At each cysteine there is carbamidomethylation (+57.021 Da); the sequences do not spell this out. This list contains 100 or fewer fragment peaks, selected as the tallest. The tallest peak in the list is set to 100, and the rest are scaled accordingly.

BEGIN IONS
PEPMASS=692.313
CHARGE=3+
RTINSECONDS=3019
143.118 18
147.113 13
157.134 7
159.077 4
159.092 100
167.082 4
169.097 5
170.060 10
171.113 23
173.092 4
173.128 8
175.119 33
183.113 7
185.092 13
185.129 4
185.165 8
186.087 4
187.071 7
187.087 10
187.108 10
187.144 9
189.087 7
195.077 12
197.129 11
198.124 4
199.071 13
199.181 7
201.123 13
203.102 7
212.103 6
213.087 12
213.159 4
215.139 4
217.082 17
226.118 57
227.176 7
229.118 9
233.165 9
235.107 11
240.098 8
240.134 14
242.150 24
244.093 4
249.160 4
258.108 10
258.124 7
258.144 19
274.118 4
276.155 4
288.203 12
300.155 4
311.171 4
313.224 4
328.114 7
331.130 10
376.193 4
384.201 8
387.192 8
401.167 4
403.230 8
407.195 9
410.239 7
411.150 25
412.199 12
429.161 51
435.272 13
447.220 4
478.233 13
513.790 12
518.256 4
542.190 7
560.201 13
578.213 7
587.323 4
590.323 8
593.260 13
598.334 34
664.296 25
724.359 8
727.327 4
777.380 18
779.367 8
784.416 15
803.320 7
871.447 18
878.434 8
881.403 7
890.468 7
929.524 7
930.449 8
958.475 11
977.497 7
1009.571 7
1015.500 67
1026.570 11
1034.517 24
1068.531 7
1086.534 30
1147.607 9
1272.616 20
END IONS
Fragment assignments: 159.09 imm(W), 175.12 y_1, 203.10 a_2, 213.09 b_2-H2O, 288.20 y_2, 328.11 b_3-H2O, 384.20 y_5-NH3++, 412.20 int PQW, 429.16 b_4-H2O, 435.27 y_3, 560.20 b_5-H2O, 578.21 b_5, 598.33 y_4, 784.42 y_5, 803.32 b_7, 871.45 y_6, 958.48 y_7, 1015.50 y_8, 1068.53 y_9-H2O, 1086.53 y_9, 1272.62 y_10
Peptide matches:
1. ETDTMPQWAGSSWYFLR (prob. 0.90)
PTMs: none; Share of listed intensity explained: 39%; Backbone bonds with an ion: 11 of 16

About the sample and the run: Digestion protease: trypsin. These are HCD spectra acquired on Q Exactive.